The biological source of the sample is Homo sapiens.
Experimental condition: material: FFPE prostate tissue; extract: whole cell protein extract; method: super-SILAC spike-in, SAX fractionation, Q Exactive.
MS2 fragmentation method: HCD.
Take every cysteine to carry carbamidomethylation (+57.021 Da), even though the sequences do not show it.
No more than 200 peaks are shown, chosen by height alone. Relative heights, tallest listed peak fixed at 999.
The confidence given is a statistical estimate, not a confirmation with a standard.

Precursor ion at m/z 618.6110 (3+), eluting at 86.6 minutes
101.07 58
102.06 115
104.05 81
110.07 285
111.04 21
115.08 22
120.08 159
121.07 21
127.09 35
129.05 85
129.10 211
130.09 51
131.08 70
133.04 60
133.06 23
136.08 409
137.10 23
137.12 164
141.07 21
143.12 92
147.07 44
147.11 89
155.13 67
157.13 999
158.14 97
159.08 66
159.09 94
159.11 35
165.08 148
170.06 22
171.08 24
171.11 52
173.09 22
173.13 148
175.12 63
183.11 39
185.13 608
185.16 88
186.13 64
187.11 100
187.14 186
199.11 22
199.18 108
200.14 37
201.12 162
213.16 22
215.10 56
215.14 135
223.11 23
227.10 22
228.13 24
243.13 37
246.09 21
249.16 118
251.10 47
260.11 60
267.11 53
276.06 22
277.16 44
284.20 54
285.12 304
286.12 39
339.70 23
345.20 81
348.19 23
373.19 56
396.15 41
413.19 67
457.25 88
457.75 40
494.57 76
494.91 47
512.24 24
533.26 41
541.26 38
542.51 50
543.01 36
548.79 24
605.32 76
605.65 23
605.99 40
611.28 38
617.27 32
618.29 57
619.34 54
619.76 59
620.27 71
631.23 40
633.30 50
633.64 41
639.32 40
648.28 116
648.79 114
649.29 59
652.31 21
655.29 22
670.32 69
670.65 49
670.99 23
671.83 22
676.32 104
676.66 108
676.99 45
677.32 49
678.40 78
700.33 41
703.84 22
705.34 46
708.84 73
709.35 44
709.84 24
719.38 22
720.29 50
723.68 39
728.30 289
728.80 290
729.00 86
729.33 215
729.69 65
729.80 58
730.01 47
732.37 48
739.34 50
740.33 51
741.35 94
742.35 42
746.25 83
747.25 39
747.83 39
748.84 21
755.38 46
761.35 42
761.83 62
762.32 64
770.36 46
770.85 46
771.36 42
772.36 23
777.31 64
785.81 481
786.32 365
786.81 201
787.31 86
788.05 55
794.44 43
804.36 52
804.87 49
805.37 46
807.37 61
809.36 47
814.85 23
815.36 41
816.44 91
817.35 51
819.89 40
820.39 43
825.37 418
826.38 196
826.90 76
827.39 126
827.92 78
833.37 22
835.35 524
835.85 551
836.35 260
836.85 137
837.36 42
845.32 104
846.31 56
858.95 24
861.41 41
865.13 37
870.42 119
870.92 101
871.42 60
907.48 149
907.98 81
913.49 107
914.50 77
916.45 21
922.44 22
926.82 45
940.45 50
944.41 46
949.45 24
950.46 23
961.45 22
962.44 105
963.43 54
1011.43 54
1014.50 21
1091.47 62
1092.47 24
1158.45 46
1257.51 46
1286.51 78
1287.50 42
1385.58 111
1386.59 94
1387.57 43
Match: AIVDCGFEHPSEVQHE
Match confidence: 99%
Elemental formula: C79H116N22O28S; Calculated mass: 1852.8050 Da; Matched intensity: 45%; Bond coverage: 9 of 15; Observed mass: 1852.811 Da
Peak labels:
157.13 → a2
185.13 → b2
835.85 → y14++ 13C
835.35 → y14++
785.81 → y13++
825.37 → y7
786.32 → y13++ 13C
285.12 → y2
728.80 → y12++ 13C
728.30 → y12++
110.07 → Imm-H
836.35 → y14++ 13C2
786.81 → y13++ 13C2
826.38 → y7 13C
120.08 → Imm-F
836.85 → y14++ 13C3
648.28 → y11++
102.06 → Imm-E
648.79 → y11++ 13C
962.44 → y8
187.11 → int(VD-CO)
158.14 → a2 13C
185.16 → int(IV-CO)
413.19 → y7++
777.31 → y13-NH3++
186.13 → b2 13C
1091.47 → y9
807.37 → y7-H2O
133.04 → Imm-C(cam)
649.29 → y11++ 13C2
101.07 → Imm-Q
215.10 → int(VD)
284.20 → b3
1011.43 → b9-H2O
267.11 → y2-H2O
944.41 → y8-H2O
396.15 → y3-NH3
286.12 → y2 13C
541.26 → int(PSEVQ)
200.14 → int(VQ-CO)
1092.47 → y9 13C
512.24 → y4
228.13 → int(VQ)
213.16 → int(IV)
276.06 → int(DC)